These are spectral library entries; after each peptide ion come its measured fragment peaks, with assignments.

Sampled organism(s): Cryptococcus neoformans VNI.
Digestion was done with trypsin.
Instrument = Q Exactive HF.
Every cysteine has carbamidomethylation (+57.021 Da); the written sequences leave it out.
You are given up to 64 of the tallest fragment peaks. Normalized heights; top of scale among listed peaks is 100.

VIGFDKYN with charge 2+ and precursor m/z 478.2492
-----
peak 56.050 / 1.3
peak 60.045 / 7.8
peak 70.066 / 1.9
peak 72.081 / 37.6 <immonium V>
peak 84.081 / 1.9 <immonium K-17>
peak 86.097 / 54.2 <immonium L/I>
peak 104.053 / 8.1
peak 117.066 / 4.2
peak 120.081 / 2.3 <immonium F>
peak 129.102 / 15.5
peak 133.061 / 3.0 <y1>
peak 136.076 / 4.1 <immonium Y>
peak 143.082 / 3.2
peak 145.061 / 12.5
peak 171.113 / 2.3 <int(IG)>
peak 173.074 / 1.4
peak 175.119 / 3.6
peak 185.165 / 100.0 <a2>
peak 186.087 / 1.5
peak 187.072 / 2.1
peak 191.085 / 5.9
peak 201.069 / 1.5
peak 203.085 / 1.6
peak 204.098 / 2.5
peak 213.160 / 25.4 <b2>
peak 213.916 / 2.9
peak 214.082 / 6.1
peak 219.080 / 4.6
peak 226.119 / 3.4
peak 232.093 / 17.9
peak 244.129 / 10.2 <int(DK)>
peak 262.151 / 5.1
peak 269.124 / 5.0
peak 270.181 / 3.1 <b3>
peak 272.106 / 3.5
peak 287.135 / 3.9
peak 290.117 / 2.8
peak 320.124 / 2.1 <int(GFD)>
peak 340.161 / 1.3
peak 345.122 / 3.9
peak 358.172 / 1.6
peak 363.133 / 1.7
peak 397.205 / 3.9
peak 398.149 / 1.4
peak 409.219 / 21.6
peak 416.160 / 5.1
peak 424.219 / 2.6 <y3>
peak 425.715 / 1.3
peak 428.714 / 1.7 <y7^2>
peak 430.208 / 2.0
peak 434.170 / 4.6
peak 448.219 / 7.6 <int(GFDK)>
peak 469.232 / 2.0
peak 522.303 / 25.5
peak 539.246 / 4.0 <y4>
peak 583.288 / 1.7
peak 593.276 / 2.3
peak 593.340 / 32.7
peak 611.282 / 8.6
peak 686.315 / 1.6 <y5>
peak 724.380 / 6.3
peak 726.310 / 2.1 <y6-17>
peak 743.336 / 19.7 <y6>
peak 811.410 / 1.5
-----
ID confidence: 99%